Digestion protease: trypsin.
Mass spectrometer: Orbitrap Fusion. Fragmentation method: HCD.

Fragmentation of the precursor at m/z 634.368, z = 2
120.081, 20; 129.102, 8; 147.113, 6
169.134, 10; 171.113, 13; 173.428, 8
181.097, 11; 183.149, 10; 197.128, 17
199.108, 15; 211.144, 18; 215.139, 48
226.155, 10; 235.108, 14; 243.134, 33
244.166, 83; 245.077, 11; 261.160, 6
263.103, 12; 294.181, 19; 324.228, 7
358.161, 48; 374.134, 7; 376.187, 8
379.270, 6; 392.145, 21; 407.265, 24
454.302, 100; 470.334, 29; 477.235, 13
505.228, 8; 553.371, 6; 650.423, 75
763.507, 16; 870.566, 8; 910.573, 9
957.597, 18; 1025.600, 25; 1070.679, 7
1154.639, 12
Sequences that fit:
#1 IEDFLPVPLPK (confidence 0.99)
Mods: none
Formula: C62H98N12O16
Monoisotopic mass: 1266.7224 Da
Explained intensity: 85%
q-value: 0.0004
Peak identities:
mz,ion
120.081,imm(F)
129.102,y1-H2O
147.113,y1
169.134,int(PV-CO)
183.149,int(LP-CO)
197.128,int(PV)
211.144,int(LP)
215.139,a2
226.155,y2-H2O
235.108,int(DF-CO)
243.134,b2
244.166,y2
245.077,int(ED)
261.160,int(FL)
263.103,int(DF)
294.181,int(PVP)
358.161,b3
374.134,int(EDF-H2O)
376.187,int(DFL)
392.145,int(EDF)
407.265,int(LPVP)
454.302,y4
477.235,a4
505.228,b4
553.371,y5
650.423,y6
763.507,y7
910.573,y8
1025.600,y9
1154.639,y10